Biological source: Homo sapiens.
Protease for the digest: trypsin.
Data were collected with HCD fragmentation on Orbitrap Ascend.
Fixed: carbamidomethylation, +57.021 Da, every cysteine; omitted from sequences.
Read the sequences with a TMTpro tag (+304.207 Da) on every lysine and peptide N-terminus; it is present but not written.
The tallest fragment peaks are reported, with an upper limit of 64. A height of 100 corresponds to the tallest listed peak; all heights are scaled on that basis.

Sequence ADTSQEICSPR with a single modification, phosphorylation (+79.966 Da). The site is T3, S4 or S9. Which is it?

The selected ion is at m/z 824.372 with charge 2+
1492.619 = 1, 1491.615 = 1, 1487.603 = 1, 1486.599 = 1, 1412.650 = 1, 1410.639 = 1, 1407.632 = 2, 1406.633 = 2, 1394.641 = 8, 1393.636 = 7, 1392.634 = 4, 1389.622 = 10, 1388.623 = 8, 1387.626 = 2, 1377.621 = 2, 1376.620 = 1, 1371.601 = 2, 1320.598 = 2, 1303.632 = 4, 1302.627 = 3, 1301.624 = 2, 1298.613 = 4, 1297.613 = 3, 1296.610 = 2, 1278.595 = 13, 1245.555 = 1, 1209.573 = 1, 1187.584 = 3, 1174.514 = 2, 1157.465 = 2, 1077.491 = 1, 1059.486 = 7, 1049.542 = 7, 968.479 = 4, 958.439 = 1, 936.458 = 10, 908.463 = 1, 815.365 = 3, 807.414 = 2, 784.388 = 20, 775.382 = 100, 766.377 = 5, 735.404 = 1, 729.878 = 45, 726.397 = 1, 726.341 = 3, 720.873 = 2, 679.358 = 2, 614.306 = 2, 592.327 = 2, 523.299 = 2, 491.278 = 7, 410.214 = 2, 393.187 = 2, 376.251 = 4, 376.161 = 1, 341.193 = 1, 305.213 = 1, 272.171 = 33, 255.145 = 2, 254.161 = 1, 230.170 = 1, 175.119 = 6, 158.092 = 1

The signal assigned to b5 at 807.414, b6 at 936.458 and b7 at 1049.542 is compatible with S9 and not with S4. Supporting ion data: b5 at 807.414, b6 at 936.458 and b7 at 1049.542. Fit: S9, not T3. Modified at S9: ADTSQEICS(ph)PR.

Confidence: 99%
Assignments:
y1-NH3	158.092
y1	175.119
y2-H2O	254.161
y2-NH3	255.145
y2	272.171
cleaved tag	305.213
y3-H3PO4	341.193
b1	376.251
b2	491.278
b3	592.327
y5-H3PO4	614.306
b4	679.358
p-H3PO4²⁺	775.382
b5	807.414
p-H2O²⁺	815.365
a6	908.463
b6	936.458
y8-H3PO4	958.439
b7	1049.542
y9-H3PO4	1059.486
y9	1157.465
y10-H3PO4	1174.514
b8	1209.573
b9-H3PO4	1278.595